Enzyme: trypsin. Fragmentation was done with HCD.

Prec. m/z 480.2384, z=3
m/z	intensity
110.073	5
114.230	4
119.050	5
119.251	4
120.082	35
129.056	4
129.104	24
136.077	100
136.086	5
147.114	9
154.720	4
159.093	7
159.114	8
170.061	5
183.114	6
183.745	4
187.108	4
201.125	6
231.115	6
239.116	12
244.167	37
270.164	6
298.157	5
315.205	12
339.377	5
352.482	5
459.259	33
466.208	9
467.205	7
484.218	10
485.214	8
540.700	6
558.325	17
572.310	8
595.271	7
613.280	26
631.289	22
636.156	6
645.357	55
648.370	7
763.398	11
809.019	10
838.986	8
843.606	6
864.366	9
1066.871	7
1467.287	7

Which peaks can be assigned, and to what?
147.114 y1 | 244.167 y2 | 459.259 y4 | 558.325 y5 | 645.357 y6 | 239.116 b2 | 484.218 b5 | 631.289 b6 | 129.104 y1-H2O | 466.208 b5-H2O | 613.280 b6-H2O | 298.157 a3 | 159.114 int SV-CO | 187.108 int SV | 110.073 imm H | 120.082 imm F | 136.077 imm Y

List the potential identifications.
#1 THSASFYSVSQPK, 99%

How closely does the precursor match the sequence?
Referenced to the computed m/z of 480.2369, the error is +3.1 ppm.